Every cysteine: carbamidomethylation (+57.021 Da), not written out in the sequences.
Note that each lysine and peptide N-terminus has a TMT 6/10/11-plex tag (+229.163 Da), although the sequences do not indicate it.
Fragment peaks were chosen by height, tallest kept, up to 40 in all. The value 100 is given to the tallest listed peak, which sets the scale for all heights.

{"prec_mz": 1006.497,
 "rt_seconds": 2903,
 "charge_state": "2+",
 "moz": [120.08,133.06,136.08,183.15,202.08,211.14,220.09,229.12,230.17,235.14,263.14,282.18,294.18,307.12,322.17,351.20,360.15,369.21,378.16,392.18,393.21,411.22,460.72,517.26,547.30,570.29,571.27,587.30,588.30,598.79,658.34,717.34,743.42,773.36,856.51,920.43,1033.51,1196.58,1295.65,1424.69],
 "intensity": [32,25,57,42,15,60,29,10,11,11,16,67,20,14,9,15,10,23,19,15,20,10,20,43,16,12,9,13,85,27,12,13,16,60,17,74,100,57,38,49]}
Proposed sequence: NNEADFIYVEPLASSN [0.99]
Elemental formula: C86[13C]4H135N20[15N]O31
Calculated mass: 2010.9737 Da
Intensity explained: 83%
Backbone bonds with an ion: 12 of 15
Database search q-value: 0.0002
Taxon: Oceanidesulfovibrio marinus
Precursor neutral mass: 2010.979 Da
Order not shown by the fragments: N1-E3, P11-L12
Ions assigned: 120.08 Imm-F | 133.06 y(1) | 136.08 Imm-Y | 183.15 int. PL-CO | 202.08 y(2)-H2O | 211.14 int. PL | 220.09 y(2) | 229.12 int. VE | 230.17 tag ion | 235.14 int. YV-CO | 263.14 int. YV | 282.18 int. PLA | 307.12 y(3) | 360.15 y(4)-H2O | 369.21 int. PLAS | 378.16 y(4) | 392.18 int. YVE | 411.22 int. EPLA | 570.29 y(6)-H2O | 571.27 y(6)-NH3 | 587.30 b(3) | 588.30 y(6) | 658.34 b(4) | 717.34 y(7) | 773.36 b(5) | 920.43 b(6) | 1033.51 b(7) | 1196.58 b(8) | 1295.65 b(9) | 1424.69 b(10)

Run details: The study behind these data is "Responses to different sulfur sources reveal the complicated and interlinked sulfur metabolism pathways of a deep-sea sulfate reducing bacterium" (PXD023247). The sample under study is from Oceanidesulfovibrio marinus. Experimental condition: run type: fraction series; strain: CS1; material: cells. The protease used was trypsin. MS instrument: Q Exactive Plus | fragmentation: HCD.